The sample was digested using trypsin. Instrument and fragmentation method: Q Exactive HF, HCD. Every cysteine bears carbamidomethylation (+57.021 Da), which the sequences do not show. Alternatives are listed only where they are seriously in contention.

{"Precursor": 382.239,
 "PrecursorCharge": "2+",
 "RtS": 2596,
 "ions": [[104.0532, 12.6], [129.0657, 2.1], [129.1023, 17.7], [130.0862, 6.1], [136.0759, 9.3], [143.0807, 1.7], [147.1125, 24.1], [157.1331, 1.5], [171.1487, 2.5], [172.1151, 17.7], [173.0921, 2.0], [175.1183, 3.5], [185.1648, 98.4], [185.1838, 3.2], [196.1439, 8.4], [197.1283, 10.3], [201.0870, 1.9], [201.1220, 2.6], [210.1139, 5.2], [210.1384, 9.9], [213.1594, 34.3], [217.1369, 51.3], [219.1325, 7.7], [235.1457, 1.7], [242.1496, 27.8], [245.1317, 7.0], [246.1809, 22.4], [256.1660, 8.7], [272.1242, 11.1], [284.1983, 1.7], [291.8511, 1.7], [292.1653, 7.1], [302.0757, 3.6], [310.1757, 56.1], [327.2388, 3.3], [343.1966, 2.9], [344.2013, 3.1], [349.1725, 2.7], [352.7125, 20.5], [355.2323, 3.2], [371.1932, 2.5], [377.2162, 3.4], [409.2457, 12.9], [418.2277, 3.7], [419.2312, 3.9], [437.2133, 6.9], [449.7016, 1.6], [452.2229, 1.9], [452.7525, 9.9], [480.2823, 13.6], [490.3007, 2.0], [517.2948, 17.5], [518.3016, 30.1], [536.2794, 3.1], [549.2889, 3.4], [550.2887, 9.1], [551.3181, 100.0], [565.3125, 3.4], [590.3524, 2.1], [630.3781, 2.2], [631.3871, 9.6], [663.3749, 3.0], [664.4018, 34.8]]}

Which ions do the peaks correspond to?
m/z 147.1125: y1+
m/z 310.1757: y2+
m/z 480.2823: y4+
m/z 551.3181: y5+
m/z 664.4018: y6+
m/z 213.1594: b2+
m/z 284.1983: b3+
m/z 129.1023: y1-H2O+
m/z 130.0862: y1-NH3+
m/z 292.1653: y2-H2O+
m/z 185.1648: a2+
m/z 129.0657: internal AG
m/z 242.1496: internal IAG
m/z 355.2323: internal IAGL
m/z 136.0759: immonium Y

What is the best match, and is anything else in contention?
VIAGLYK
Reliability: fairly high, 95%
Further peaks fit a co-eluting peptide: MIVGDVK (2+), giving b2+ 245.1317, y2+ 246.1809, b3+ 344.2013, y4+ 418.2277, y5+ 517.2948, y6+ 630.3781